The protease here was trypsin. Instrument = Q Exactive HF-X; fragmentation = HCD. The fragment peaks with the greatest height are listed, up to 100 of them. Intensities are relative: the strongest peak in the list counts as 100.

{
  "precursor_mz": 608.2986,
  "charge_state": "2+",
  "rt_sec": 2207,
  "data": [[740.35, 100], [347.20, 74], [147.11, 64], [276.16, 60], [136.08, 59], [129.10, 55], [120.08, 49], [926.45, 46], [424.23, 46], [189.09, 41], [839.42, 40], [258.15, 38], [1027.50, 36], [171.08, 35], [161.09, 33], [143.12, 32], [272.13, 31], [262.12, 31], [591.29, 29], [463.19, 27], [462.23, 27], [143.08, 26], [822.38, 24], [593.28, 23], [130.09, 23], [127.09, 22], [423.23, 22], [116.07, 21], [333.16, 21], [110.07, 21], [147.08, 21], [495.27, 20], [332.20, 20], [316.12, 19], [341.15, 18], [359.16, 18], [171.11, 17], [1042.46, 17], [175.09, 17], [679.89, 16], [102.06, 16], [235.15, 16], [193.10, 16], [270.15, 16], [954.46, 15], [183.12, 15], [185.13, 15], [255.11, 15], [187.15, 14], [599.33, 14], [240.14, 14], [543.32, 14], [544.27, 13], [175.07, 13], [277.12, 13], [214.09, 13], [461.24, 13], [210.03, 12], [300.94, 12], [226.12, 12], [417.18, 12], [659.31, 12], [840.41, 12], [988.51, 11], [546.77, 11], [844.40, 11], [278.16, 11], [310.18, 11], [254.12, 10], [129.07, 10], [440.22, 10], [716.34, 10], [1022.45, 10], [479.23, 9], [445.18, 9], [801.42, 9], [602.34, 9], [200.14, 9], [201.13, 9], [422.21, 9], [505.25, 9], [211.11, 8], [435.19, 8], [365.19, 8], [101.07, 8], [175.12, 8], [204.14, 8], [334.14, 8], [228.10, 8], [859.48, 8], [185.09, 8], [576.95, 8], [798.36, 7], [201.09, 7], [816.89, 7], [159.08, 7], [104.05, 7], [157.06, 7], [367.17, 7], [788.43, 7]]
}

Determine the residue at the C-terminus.
It is lysine (K).

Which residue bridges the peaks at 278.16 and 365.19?
They sit 87.03 apart, and that matches serine (S) (residue mass 87.03).

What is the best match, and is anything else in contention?
STTSVFNNSMK 99%

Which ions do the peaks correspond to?
- 740.35: y6
- 147.11: y1
- 129.10: y1-H2O
- 120.08: immonium F
- 926.45: y8
- 189.09: b2
- 839.42: y7
- 1027.50: y9
- 171.08: b2-H2O
- 161.09: a2
- 272.13: b3-H2O
- 593.28: y5
- 130.09: y1-NH3
- 359.16: b4-H2O
- 278.16: y2
- 479.23: y4
- 505.25: y9-H2O 2+
- 365.19: y3
- 104.05: immonium M

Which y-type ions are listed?
y1, y2, y3, y4, y5, y6, y7, y8 and y9.

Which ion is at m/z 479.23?
At m/z 479.23 the ion is y4, which denotes the last 4 residues (NSMK), charge 1+.

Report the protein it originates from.
Class A sortase (CNY62_08550, A0A1D2LW14, Brochothrix thermosphacta), residues 73 to 83 (other genes whose proteins hold it: 1).

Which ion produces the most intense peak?
m/z 740.35, ion y6, the last 6 residues (FNNSMK), charge 1+.